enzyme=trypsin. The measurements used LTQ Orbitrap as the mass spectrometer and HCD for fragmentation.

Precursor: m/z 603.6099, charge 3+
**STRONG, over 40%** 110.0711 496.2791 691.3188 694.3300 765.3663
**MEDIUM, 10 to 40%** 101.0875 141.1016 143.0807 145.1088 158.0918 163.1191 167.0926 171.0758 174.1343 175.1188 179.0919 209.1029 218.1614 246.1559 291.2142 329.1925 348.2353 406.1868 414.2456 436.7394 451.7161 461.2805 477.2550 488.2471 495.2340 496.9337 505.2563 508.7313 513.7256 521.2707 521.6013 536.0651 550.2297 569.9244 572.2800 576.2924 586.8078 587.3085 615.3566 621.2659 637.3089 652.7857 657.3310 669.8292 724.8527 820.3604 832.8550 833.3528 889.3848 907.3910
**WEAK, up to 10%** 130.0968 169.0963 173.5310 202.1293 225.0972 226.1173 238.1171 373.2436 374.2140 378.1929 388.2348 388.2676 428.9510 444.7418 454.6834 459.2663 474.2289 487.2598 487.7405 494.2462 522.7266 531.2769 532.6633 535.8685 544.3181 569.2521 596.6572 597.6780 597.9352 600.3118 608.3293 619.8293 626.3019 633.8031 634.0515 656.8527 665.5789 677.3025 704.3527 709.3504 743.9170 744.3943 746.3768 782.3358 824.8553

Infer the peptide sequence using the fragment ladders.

The precursor at m/z 603.6099 with charge 3+ has a neutral mass of 1807.808 Da.

y series, C-terminal residue first, counted from water plus a proton (19.018):
y1 291.2142: +272.1964 = K(+144.10)
y3 637.3089: +346.0947 = maybe C(+57.02) + W; order not shown
y4 694.3300: +57.0211 = G
y5 765.3663: +71.0363 = A
The last y ion falls 1043.45 short of MH+, which corresponds to unidentified residues

b series, reading in from the N-terminus, initial value a proton (1.007):
b1 246.1559: +245.1486 = T with the terminal +144.10
b2 406.1868: +160.0309 = C(+57.02)
b3 505.2563: +99.0695 = V
b4 576.2924: +71.0361 = A
b5 691.3188: +115.0264 = D
b6 820.3604: +129.0416 = E
b7 907.3910: +87.0306 = S

Between the cleavages of b 907.3910 and y 765.3663, by the precursor mass: 137.07 = H

Result: [iTRAQ4plex]-TC[Carbamidomethyl]VADESHAG[gap 346.0947]K[iTRAQ4plex], incomplete where a mass is shown.

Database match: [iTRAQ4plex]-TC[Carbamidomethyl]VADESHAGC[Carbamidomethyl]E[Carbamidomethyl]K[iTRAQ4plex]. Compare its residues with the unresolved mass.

C[Carbamidomethyl]E[Carbamidomethyl] weighs 346.095, for the gap of 346.0947.
Whole peptide: calculated 1807.807 Da, measured 1807.808.

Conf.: highly likely, 90%
What each peak is:
mz,ion
110.07,H immonium
145.11,cleaved tag
209.10,internal HA
218.16,a(1)
225.10,internal SH
246.16,b(1)
291.21,y(1)
378.19,a(2)
406.19,b(2)
451.72,y(6)^2+
459.27,y(2)-H2O
477.26,a(3)
495.23,y(7)^2+
505.26,b(3)
513.73,b(8)-H2O^2+
522.73,b(8)^2+
576.29,b(4)
597.94,p-NH3^3+
637.31,y(3)
652.79,y(10)^2+
677.30,y(4)-NH3
691.32,b(5)
694.33,y(4)
765.37,y(5)
782.34,y(12)^2+
820.36,b(6)
889.38,b(7)-H2O
907.39,b(7)